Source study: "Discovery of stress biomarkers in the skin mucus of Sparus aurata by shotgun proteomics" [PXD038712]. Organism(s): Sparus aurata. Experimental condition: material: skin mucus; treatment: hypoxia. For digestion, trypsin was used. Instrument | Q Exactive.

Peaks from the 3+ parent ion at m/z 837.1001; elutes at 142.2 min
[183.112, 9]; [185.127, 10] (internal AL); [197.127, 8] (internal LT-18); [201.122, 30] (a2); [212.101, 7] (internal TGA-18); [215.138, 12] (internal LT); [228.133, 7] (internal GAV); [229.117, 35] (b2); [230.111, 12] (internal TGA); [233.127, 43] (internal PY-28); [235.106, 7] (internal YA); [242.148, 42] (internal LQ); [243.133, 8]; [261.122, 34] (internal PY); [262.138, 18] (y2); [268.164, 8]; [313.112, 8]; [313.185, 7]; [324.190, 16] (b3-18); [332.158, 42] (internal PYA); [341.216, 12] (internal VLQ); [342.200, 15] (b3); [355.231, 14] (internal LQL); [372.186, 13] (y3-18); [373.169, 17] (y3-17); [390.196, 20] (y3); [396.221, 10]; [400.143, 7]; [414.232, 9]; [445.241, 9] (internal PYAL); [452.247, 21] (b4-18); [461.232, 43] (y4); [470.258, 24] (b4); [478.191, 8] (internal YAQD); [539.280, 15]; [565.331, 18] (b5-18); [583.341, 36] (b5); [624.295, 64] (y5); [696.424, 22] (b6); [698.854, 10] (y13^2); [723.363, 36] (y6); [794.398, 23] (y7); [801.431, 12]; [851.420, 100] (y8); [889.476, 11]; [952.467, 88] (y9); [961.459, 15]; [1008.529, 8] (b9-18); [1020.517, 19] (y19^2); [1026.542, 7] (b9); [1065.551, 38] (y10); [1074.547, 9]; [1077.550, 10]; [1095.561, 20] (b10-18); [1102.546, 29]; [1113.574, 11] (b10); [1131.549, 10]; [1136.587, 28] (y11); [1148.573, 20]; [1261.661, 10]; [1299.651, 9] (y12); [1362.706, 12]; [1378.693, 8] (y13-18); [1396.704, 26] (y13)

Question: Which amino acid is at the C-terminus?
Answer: Lysine, written K.

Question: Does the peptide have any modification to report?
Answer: No modification to report.

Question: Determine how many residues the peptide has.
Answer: 23 residues long.

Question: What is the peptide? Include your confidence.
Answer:
* EVLQLIDNTSPYALTGAVYAQDK 99%

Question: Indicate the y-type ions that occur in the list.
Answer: y2, y3, y4, y5, y6, y7, y8, y9, y10, y11, y12, y13 and y19.

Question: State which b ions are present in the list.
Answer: b2, b3, b4, b5, b6, b9 and b10.

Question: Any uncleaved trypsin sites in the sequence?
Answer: There are none.

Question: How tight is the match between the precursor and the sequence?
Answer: From the calculated m/z, 837.0989, an error of +1.5 ppm follows.